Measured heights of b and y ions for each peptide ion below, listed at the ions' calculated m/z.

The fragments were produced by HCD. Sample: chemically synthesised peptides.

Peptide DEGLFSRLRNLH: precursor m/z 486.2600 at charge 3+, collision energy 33
156.077 25 y1
245.077 20 b2
269.161 1 y2
302.098 10 b3
448.265 7 y7(2+)
521.799 23 y8(2+)
578.341 10 y9(2+)
594.810 4 b10(2+)
606.852 100 y10(2+)
651.352 2 b11(2+)
652.389 1 y5
671.373 6 y11(2+)

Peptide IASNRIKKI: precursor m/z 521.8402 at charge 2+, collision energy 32
185.128 26 b2
260.197 45 y2
388.292 5 y3
392.245 5 b7(2+)
429.780 14 y7(2+)
456.293 59 b8(2+)
465.298 86 y8(2+)
542.305 12 b5
655.389 12 b6
771.520 6 y6
783.484 100 b7
858.552 59 y7
911.578 7 b8
929.589 58 y8

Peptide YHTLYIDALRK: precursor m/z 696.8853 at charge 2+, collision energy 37
147.113 3 y1
301.130 100 b2
303.214 2 y2
402.177 16 b3
416.298 1 y3
487.335 25 y4
515.261 2 b4
602.362 7 y5
615.354 3 y10(2+)
623.833 2 b10(2+)
678.325 1 b5
715.446 9 y6
878.509 20 y7
991.594 22 y8
1092.641 46 y9

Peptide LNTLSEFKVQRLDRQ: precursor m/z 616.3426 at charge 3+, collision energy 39
147.076 13 y1
228.134 38 b2
266.148 3 y4(2+)
303.178 43 y2
329.182 13 b3
408.228 2 y6(2+)
418.204 4 y3
457.762 6 y7(2+)
521.809 9 y8(2+)
531.289 8 y4
595.344 33 y9(2+)
659.865 17 y10(2+)
687.390 2 y5
703.381 100 y11(2+)
759.923 41 y12(2+)
772.925 3 b13(2+)
810.447 41 y13(2+)
815.448 5 y6
867.468 24 y14(2+)
914.517 2 y7
1042.612 2 y8
1318.723 1 y10

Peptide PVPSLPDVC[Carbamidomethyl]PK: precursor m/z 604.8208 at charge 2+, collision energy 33
147.113 5 y1
197.128 34 b2
244.166 13 y2
358.176 8 y6(2+)
404.196 15 y3
414.718 6 y7(2+)
503.265 21 y4
506.760 56 y9(2+)
556.294 2 y10(2+)
618.292 4 y5
715.344 100 y6
828.428 16 y7
915.460 23 y8
1012.513 67 y9

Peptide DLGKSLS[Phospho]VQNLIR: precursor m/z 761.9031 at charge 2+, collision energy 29
175.119 32 y1
229.118 11 b2
286.140 6 b3
288.203 18 y2
401.287 7 y3
414.235 18 b4
501.267 19 b5
515.330 17 y4
614.351 12 b6
619.337 12 y10(2+)
643.389 30 y5
647.848 39 y11(2+)
704.390 100 y12(2+)
742.457 26 y6
909.455 22 y7
1008.476 5 b9
1109.571 48 y9

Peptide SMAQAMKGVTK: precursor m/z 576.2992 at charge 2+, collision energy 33
147.113 66 y1
219.080 95 b2
248.160 31 y2
290.117 25 b3
404.250 33 y4
418.175 8 b4
431.744 12 y8(2+)
467.263 51 y9(2+)
489.213 11 b5
532.345 30 y5
532.783 17 y10(2+)
663.386 47 y6
734.423 100 y7
805.370 13 b8
862.482 37 y8
904.438 16 b9
933.519 97 y9

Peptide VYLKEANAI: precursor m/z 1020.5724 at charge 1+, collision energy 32
263.139 100 b2
376.223 30 b3
504.318 14 b4
633.361 88 b5
645.357 48 y6
704.398 74 b6
758.441 22 y7
818.441 20 b7
889.478 29 b8

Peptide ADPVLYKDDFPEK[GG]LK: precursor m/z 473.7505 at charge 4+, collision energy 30
147.113 26 y1
187.071 68 b2
260.197 22 y2
364.719 77 y5(2+)
438.253 7 y6(2+)
496.277 5 b5
502.335 47 y3
569.310 37 y13(3+)
617.327 28 y9(2+)
631.377 44 y4
698.859 36 y10(2+)
728.430 100 y5
755.401 79 y11(2+)
804.935 38 y12(2+)
853.462 8 y13(2+)
875.499 20 y6
990.525 9 y7
1017.489 8 b9
1105.552 20 y8

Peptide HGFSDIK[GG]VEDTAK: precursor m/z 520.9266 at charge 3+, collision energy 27
147.113 9 y1
195.088 4 b2
218.150 3 y2
319.198 11 y3
331.671 2 y6(2+)
342.156 3 b3
429.188 3 b4
434.225 10 y4
450.222 16 b7(2+)
452.740 31 y7(2+)
499.756 3 b8(2+)
509.282 20 y8(2+)
544.215 53 b5
563.267 47 y5
564.278 9 b9(2+)
610.312 2 y10(2+)
657.299 45 b6
662.336 100 y6
672.315 2 b11(2+)
683.846 1 y11(2+)
707.833 2 b12(2+)
712.357 3 y12(2+)
899.437 6 b7
904.473 17 y7

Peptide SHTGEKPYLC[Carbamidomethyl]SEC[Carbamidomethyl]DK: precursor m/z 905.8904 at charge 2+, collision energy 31
147.113 8 y1
225.098 100 b2
262.140 11 y2
326.146 36 b3
383.167 7 b4
422.170 25 y3
512.210 35 b5
551.213 6 y4
638.245 21 y5
640.305 29 b6
650.289 3 y10(2+)
695.309 2 b12(2+)
737.358 2 b7
743.321 2 y12(2+)
775.324 3 b13(2+)
793.845 25 y13(2+)
798.276 23 y6
832.838 12 b14(2+)
862.374 11 y14(2+)
900.421 5 b8
911.360 14 y7
1013.505 12 b9
1074.423 7 y8
1171.476 90 y9
1260.568 2 b11
1299.571 18 y10
1389.610 7 b12
1428.613 4 y11
1485.635 21 y12
1549.641 2 b13
1586.682 21 y13